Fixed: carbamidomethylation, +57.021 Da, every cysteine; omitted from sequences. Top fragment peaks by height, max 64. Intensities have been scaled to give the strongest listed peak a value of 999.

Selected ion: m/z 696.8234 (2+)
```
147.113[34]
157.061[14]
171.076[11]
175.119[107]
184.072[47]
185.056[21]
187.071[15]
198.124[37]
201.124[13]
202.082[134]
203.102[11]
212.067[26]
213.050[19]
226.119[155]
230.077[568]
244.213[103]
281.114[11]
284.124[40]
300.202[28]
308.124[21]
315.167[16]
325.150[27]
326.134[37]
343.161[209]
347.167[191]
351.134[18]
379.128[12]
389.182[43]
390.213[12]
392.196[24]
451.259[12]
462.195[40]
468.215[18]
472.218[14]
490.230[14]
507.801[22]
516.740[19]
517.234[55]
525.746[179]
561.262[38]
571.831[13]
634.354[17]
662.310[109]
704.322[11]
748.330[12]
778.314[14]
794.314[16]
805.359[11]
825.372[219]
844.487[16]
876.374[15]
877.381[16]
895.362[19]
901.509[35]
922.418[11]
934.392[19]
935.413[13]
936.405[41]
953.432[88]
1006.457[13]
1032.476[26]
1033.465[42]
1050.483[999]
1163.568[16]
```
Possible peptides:
1. NDIPQYTVDGDR: 0.99
Mods: none
Chemical formula: C58H89N17O23
Precursor mass error: +0.4 ppm
Matched intensity: 83%
Bond coverage: 9 of 11
Precursor neutral mass: 1391.632 Da
Residues whose order the peaks leave open: N1-D2, G10-D11
Fragment ions:
- 175.119: y(1)
- 198.124: int. PQ-CO
- 201.124: int. TV
- 202.082: a(2)
- 212.067: b(2)-H2O
- 213.050: b(2)-NH3
- 226.119: int. PQ
- 230.077: b(2)
- 315.167: a(3)
- 325.150: b(3)-H2O
- 326.134: b(3)-NH3
- 343.161: b(3)
- 347.167: y(3)
- 389.182: int. PQY
- 462.195: y(4)
- 468.215: y(8)-H2O²⁺
- 490.230: int. PQYT
- 516.740: y(9)-H2O²⁺
- 517.234: y(9)-NH3²⁺
- 525.746: y(9)²⁺
- 561.262: y(5)
- 662.310: y(6)
- 704.322: int. PQYTVD
- 825.372: y(7)
- 935.413: y(8)-H2O
- 936.405: y(8)-NH3
- 953.432: y(8)
- 1032.476: y(9)-H2O
- 1033.465: y(9)-NH3
- 1050.483: y(9)
- 1163.568: y(10)

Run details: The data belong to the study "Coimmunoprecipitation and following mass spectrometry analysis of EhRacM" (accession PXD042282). organism=Entamoeba histolytica HM-1:IMSS. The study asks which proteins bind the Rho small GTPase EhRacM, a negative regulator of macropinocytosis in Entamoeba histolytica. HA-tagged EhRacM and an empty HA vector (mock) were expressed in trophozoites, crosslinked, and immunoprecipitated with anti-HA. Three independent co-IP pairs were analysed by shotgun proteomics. The sample: strain: HM-1:IMSS; material: trophozoites; genotype: HA-EhRacM overexpression; treatment: DSP crosslinking; medium: BIS medium; extract: anti-HA co-immunoprecipitation eluate. Cleavage enzyme: trypsin. Mass spectrometer used: Orbitrap Fusion Lumos.